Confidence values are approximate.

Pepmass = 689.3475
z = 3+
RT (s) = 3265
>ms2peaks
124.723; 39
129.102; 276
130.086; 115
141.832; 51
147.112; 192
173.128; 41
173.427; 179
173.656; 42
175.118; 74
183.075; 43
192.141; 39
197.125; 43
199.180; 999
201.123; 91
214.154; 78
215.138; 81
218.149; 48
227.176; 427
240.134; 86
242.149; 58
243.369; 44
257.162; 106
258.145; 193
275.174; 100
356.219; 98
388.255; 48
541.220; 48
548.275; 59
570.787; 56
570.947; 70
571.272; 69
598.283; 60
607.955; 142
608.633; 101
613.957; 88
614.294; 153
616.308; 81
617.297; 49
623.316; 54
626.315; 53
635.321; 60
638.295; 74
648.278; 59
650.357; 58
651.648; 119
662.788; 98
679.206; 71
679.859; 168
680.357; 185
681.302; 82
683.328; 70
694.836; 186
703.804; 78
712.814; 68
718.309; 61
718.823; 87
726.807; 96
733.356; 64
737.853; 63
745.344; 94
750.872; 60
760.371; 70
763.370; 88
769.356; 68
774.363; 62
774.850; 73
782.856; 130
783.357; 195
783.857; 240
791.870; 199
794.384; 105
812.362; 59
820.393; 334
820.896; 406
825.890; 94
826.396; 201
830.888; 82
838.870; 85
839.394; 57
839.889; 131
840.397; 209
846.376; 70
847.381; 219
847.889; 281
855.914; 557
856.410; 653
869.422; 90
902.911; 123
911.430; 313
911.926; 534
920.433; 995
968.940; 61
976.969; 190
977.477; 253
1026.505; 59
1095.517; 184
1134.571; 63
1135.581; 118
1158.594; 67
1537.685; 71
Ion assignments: y1-18 = 129.102, y1-17 = 130.086, y1 = 147.112, a2 = 199.180, internal LQ-28 = 214.154, b2 = 227.176, internal LQ = 242.149, y2-18 = 257.162, y2-17 = 258.145, y2 = 275.174, b3 = 356.219, y3 = 388.255, y15^3+ = 570.947, y16^3+ = 613.957, y16^3+ iso1 = 614.294, y10^2+ = 626.315, y5 = 635.321, y17^3+ = 651.648, y11^2+ = 694.836, b14-18^2+ = 750.872, y12^2+ = 763.370, y13-17^2+ = 783.357, y13-17^2+ iso1 = 783.857, y13^2+ = 791.870, y14^2+ = 820.393, y14^2+ iso1 = 820.896, b15-18^2+ = 830.888, b15^2+ = 839.889, b15^2+ iso1 = 840.397, y15^2+ = 855.914, y15^2+ iso1 = 856.410, y7 = 869.422, y16-18^2+ = 911.430, y16-17^2+ = 911.926, y16^2+ = 920.433, y17^2+ = 976.969, y17^2+ iso1 = 977.477, y9 = 1095.517
Possible sequences:
  LLEAGGHHRPEFSSC[Carbamidomethyl]LQK, very strong, 99%
Molecular formula: C89H140N28O27S
Calculated monoisotopic mass: 2065.0163 Da
Error: +2.1 ppm
Intensity explained: 64%
Precursor neutral mass: 2065.021 Da
Specificity: one end was not made by the enzyme

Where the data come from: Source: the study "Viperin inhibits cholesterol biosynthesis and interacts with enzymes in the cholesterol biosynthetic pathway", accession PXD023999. Sample origin: Homo sapiens. Sample details: strain: HEK293T; material: cells; genotype: 3x-FLAG-viperin overexpression; treatment: anti-FLAG pull-down; extract: anti-FLAG immunoprecipitation. The sample was digested using trypsin. Setup: Orbitrap Fusion, HCD.